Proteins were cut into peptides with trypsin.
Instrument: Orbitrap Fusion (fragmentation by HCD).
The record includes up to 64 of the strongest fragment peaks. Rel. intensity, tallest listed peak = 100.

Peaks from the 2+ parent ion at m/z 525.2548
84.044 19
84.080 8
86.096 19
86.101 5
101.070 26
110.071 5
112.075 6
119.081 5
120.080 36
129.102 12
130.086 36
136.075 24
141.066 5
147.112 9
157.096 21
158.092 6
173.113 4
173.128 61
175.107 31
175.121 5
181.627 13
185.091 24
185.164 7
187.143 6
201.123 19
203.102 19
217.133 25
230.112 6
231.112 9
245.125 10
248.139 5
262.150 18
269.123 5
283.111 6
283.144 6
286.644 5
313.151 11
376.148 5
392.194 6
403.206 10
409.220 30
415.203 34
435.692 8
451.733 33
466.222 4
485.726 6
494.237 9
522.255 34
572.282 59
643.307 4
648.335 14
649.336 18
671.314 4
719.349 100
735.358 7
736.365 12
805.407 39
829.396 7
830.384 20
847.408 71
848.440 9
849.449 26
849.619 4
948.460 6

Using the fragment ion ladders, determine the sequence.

With a charge of 2+, the precursor at m/z 525.2548 amounts to 1048.495 Da as a neutral molecule.

y ladder, starting at 19.018 for water plus a proton, read from the C-terminus:
y1 175.121: +156.103 = R
y2 262.150: +87.029 = S
y3 409.220: +147.070 = F
y4 572.282: +163.062 = Y
y5 719.349: +147.067 = F
y6 847.408: +128.059 = Q
y7 948.460: +101.052 = T
Delta (MH+ - last y): 101.04 = T

The matching sequence is TTQFYFSR, which has a calculated mass of 1048.498 Da.

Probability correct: 0.99
Fragment assignments:
ion	m/z
imm Q-NH3	84.044
imm Q	101.070
imm F	120.080
imm Y	136.075
y1-NH3	158.092
a2	175.107
y1	175.121
b2-H2O	185.091
b2	203.102
internal-TQ	230.112
y2-NH3	245.125
y2	262.150
y4(2+)	286.644
b3-H2O	313.151
y3-NH3	392.194
y3	409.220
y6-H2O(2+)	415.203
y7-NH3(2+)	466.222
y4	572.282
y5	719.349
y6-H2O	829.396
y6-NH3	830.384
y6	847.408
y7	948.460